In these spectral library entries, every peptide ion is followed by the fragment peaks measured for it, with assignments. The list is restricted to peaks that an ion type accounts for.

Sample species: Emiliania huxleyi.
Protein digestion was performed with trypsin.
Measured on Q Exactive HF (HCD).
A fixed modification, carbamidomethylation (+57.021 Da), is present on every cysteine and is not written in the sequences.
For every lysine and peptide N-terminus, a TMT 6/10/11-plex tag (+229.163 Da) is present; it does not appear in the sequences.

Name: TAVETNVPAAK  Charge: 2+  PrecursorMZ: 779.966
169.097:3 = internal PA
216.098:5 = internal TN
230.170:100 = whole tag
303.223:9 = a1
331.218:20 = b1
374.260:8 = a2
376.276:21 = y1
384.245:4 = b2-H2O
402.255:32 = b2
447.313:16 = y2
473.329:7 = a3
501.324:17 = b3
518.350:4 = y3
602.371:4 = a4
615.403:46 = y4
630.366:14 = b4
714.472:3 = y5
731.414:3 = b5
817.462:3 = a6
827.447:3 = b6-H2O
845.457:13 = b6
916.532:4 = a7
929.563:3 = y7
944.526:8 = b7
Match probability: 99%